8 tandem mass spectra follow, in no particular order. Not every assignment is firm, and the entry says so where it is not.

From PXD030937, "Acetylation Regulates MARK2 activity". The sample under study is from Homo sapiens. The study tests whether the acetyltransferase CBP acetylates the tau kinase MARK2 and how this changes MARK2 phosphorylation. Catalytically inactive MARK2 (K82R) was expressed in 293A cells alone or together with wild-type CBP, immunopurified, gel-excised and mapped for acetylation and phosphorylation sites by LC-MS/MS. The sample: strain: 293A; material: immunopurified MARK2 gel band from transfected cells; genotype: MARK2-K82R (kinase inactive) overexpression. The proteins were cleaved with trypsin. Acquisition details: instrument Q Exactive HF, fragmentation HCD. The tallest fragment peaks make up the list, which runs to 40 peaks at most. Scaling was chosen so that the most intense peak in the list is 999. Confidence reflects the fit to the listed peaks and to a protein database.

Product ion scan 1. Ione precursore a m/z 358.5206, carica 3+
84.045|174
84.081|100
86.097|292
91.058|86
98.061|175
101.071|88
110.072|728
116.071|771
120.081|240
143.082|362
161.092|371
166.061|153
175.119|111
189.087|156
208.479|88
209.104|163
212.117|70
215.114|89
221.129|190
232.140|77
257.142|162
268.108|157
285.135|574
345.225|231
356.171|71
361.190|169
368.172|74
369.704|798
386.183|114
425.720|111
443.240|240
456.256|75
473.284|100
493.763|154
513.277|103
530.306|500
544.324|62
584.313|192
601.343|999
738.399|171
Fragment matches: no assignments
Best match: not identified

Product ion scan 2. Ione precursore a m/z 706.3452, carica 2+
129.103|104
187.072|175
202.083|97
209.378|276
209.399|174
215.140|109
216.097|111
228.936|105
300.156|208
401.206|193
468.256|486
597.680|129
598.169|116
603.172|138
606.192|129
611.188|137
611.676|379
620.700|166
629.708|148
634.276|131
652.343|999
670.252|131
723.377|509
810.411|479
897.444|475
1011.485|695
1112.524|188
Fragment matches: y4 (468.256), y6 +PS (652.343), y7 +A (723.377), y8 +S (810.411), y9 +S (897.444), y10 +N (1011.485), y11 +T (1112.524), b2 +AD (187.072), b3 +L (300.156), b4 +T (401.206), y1-H2O (129.103), internal NS (202.083), internal LT (215.140), internal TN (216.097)
Best match: ADLTNSSAPSPSHK - 0.99
Molecular formula: C58H94N18O23

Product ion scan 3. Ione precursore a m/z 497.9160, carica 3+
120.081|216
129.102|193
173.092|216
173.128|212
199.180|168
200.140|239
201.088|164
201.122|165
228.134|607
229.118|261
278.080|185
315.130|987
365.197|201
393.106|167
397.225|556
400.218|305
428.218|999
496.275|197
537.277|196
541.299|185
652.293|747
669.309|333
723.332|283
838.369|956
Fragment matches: y4 (537.277), y5 +D (652.293), y6 +A (723.332), y7 +D (838.369), b2 +AE (201.088), b3 +N (315.130), b4 +L (428.218), b5 +L (541.299), y1-H2O (129.102), a2 (173.092), a4 (400.218), internal NL-CO (200.140), internal LD-CO (201.122), internal NL (228.134), internal LD (229.118), internal M[Dioxidation]N (278.080), internal DM[Dioxidation]N (393.106)
Best match: AENLLLDADM[Dioxidation]NIK - 0.85
Molecular formula: C62H106N16O24S

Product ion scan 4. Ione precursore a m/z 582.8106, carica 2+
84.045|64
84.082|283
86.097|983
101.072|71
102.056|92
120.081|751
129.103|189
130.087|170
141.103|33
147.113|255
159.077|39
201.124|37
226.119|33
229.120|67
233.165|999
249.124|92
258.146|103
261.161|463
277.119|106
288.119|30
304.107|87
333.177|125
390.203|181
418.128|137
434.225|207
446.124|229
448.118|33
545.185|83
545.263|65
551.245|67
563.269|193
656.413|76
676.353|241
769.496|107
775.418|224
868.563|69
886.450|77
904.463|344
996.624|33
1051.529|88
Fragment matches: y1 +K (147.113), y2 +E[Carbamidomethyl] (333.177), y3 +T (434.225), y4 +E (563.269), y5 +I (676.353), y6 +V (775.418), y7 +E (904.463), y8 +F (1051.529), b2 +LF (261.161), b3 +E (390.203), y1-H2O (129.103), y1-NH3 (130.087), y4-H2O (545.263), y7-H2O (886.450), a2 (233.165), internal EV-CO (201.124), internal EV (229.120), internal FE-CO (249.124), internal FE (277.119), internal TE[Carbamidomethyl] (288.119), immonium E-H2O (84.045), immonium K-NH3 (84.082), immonium L/I (86.097), immonium E (102.056), immonium F (120.081)
Best match: LFEVIETE[Carbamidomethyl]K - 0.70

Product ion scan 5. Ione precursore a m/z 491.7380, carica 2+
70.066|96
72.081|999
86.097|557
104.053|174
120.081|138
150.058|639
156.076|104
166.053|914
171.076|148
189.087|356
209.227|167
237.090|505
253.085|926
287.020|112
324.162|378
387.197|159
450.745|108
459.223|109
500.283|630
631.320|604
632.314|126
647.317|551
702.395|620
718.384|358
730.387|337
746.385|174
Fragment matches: y1 +M (150.058), y2 +S (237.090), b3 +RTE (387.197), b4 +L (500.283), b5 +M[Oxidation] (647.317), b5++ (324.162), b6 +V (746.385), immonium V (72.081), immonium L/I (86.097), immonium M (104.053)
Best match: RTELM[Oxidation]VSM - 0.90; RTELMVSM[Oxidation] - 0.10
Molecular formula: C39H71N11O14S2

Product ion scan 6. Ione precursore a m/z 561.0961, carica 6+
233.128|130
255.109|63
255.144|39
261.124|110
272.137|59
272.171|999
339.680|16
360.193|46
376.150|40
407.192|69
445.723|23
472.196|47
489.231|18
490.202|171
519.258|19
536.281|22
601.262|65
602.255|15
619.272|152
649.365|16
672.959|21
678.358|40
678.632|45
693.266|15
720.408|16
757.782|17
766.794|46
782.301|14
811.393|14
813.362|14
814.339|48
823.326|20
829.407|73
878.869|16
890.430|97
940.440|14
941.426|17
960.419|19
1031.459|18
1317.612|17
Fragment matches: y2 +PR (272.171), y5 +YKD (678.358), y5++ (339.680), y7 +PD (890.430), y7++ (445.723), b2 +DR (272.137), b3 +W[Dioxidation] (490.202), b5++ +M[Oxidation]N (376.150), b12++ (766.794), b13++ +L (823.326), b16+++ +KPY (678.632), y2-NH3 (255.144), b2-NH3 (255.109), b3-H2O (472.196), b11-H2O++ (693.266), b12-H2O++ (757.782), b13-H2O++ (814.339), b14-NH3++ (878.869), internal PY-CO (233.128), internal PY (261.124), internal PYV (360.193), internal DYK (407.192), internal PDYKD (619.272)
Best match: DRW[Dioxidation]M[Oxidation]NVGHEDDELKPYVEPLPDYKDPR - 0.35

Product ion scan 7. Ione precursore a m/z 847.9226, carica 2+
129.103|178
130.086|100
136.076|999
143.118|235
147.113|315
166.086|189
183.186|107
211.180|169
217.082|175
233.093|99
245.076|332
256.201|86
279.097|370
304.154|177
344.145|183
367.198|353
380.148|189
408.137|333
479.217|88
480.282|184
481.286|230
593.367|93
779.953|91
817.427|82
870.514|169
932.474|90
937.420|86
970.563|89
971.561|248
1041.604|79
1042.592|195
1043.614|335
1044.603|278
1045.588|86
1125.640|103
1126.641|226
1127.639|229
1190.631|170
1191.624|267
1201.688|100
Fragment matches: y1 +K (147.113), y3 +GY (367.198), y4 +L (480.282), y5 +L (593.367), y8 +TYL (970.563), y9 +A (1041.604), b2 +YN[Deamidated] (279.097), b3 +E (408.137), y1-H2O (129.103), y1-NH3 (130.086), a3 (380.148), internal N[Deamidated]EV (344.145), immonium Y (136.076)
Best match: YN[Deamidated]EVM[Oxidation]ATYLLLGYK - 0.98
Molecular formula: C79H119N15O24S

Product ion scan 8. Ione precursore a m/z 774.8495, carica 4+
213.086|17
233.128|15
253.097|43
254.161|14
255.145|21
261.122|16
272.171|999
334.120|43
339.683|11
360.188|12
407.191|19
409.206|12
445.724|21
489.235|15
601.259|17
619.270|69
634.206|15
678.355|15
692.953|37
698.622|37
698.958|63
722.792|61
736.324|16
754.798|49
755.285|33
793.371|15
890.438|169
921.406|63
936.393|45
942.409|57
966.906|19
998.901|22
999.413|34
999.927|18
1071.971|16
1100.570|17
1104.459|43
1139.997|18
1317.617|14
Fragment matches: y2 +PR (272.171), y5 +YKD (678.355), y5++ (339.683), y6 +D (793.371), y7 +P (890.438), y7++ (445.724), y9 +PL (1100.570), b2 +WM[Oxidation] (334.120), b10++ (634.206), b12++ +LK (754.798), b16++ (998.901), b17+++ +P (698.622), b18+++ +L (736.324), b23+++ (942.409), y2-H2O (254.161), y2-NH3 (255.145), internal PD (213.086), internal PY-CO (233.128), internal PY (261.122), internal DYK (407.191), internal PYVE (489.235), internal PDYKD (619.270), b17+++ isotope (698.958)
Best match: WM[Oxidation]NVGHEDDELKPYVEPLPDYKDPR, carrying a calcium ion in place of two protons (+37.947 Da) at an undetermined site - 0.40